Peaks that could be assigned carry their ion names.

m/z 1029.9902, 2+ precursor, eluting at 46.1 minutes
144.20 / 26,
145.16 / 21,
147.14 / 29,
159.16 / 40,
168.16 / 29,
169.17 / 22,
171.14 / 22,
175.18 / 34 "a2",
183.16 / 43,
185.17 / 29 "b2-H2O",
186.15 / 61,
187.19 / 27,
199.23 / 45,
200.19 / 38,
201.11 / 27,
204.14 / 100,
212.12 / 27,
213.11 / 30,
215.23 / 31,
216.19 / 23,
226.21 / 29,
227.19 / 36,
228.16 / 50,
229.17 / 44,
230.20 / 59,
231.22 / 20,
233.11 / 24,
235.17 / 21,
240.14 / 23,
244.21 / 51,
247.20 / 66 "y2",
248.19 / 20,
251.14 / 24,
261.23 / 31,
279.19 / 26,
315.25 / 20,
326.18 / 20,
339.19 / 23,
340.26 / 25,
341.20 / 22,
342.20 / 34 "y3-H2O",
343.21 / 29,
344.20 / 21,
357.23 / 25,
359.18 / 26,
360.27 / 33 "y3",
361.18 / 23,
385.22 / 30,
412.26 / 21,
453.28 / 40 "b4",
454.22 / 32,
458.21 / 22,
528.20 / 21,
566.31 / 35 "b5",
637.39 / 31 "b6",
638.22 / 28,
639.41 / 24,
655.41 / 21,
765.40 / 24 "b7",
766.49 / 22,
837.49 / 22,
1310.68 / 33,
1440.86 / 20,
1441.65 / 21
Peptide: AMIHLAQANDQDMFLLNN (fairly high)
Mods: none
Formula: C88H139N25O28S2
Precursor error: -0.2 ppm
Cleavages seen: 6 of 17
From protein: Pentatricopeptide repeat-containing protein 2, mitochondrial (LOC552071, A0A7M7GLW3)
Species: Apis mellifera
Termini: one end was not made by the enzyme

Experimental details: Organism of origin: Apis mellifera. The protease used was trypsin. Recorded with HCD fragmentation (instrument: Orbitrap Exploris 240). Fragments were measured at unit resolution, so match them within 0.5 m/z.